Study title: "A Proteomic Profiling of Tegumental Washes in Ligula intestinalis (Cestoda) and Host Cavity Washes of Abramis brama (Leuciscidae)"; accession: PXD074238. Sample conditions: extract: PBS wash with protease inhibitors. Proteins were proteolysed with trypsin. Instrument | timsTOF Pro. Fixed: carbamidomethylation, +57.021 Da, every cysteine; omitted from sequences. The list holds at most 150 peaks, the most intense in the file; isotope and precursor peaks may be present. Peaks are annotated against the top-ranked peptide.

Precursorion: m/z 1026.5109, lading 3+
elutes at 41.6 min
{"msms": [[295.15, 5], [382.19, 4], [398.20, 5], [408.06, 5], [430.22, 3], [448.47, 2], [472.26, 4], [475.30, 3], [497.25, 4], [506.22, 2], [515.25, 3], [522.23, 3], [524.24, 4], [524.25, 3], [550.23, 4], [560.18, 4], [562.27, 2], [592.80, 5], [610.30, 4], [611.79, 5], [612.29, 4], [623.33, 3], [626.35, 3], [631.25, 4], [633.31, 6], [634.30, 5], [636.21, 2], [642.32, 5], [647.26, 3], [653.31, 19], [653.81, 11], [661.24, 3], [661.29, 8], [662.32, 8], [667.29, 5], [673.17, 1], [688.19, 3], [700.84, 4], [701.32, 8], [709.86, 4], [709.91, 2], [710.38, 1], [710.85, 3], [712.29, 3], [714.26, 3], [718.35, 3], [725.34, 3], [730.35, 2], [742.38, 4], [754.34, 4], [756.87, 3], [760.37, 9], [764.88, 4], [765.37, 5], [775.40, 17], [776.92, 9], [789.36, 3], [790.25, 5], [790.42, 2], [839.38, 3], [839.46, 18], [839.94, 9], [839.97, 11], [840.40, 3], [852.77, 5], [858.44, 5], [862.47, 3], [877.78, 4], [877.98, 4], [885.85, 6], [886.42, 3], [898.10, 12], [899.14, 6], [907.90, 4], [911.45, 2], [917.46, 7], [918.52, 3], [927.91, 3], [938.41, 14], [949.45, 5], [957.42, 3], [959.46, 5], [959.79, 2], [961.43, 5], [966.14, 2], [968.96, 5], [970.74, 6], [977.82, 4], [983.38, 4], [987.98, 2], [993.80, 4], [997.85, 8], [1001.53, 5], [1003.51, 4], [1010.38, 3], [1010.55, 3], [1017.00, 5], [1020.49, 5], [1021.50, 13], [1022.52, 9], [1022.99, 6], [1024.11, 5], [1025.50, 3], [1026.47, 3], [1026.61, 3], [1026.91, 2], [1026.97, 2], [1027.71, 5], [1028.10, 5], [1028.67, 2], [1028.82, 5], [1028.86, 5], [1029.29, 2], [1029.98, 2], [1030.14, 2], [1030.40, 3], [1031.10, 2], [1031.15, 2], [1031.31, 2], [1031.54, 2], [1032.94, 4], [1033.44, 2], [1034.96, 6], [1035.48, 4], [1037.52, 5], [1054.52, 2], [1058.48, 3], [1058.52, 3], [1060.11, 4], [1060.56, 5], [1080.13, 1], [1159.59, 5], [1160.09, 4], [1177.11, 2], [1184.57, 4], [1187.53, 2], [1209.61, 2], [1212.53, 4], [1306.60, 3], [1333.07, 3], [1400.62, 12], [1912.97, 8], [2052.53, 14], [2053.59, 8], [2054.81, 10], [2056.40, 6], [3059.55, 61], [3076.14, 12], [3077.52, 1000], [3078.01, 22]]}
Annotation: y4 at 522.23, b5 at 524.24, b11++ at 611.79, b11++ M+1 at 612.29, a6 at 633.31, b12-H2O++ at 653.31, b12-H2O++ M+1 at 653.81, b6 at 661.29, b12++ at 662.32, b13-H2O++ at 709.86, b7 at 760.37, y14++ at 764.88, b14++ at 775.40, b15++ at 839.46, y9 at 959.46, b18-H2O++ at 1001.53, y19++ at 1021.50, y10 at 1058.52, y21++ at 1159.59, y21++ M+1 at 1160.09, y13 at 1400.62, y18 at 1912.97, parent at 3077.52
Assignment: ALSDHHVYLEGTLLKPNMVTAGHACSQK
Estimated confidence: 60%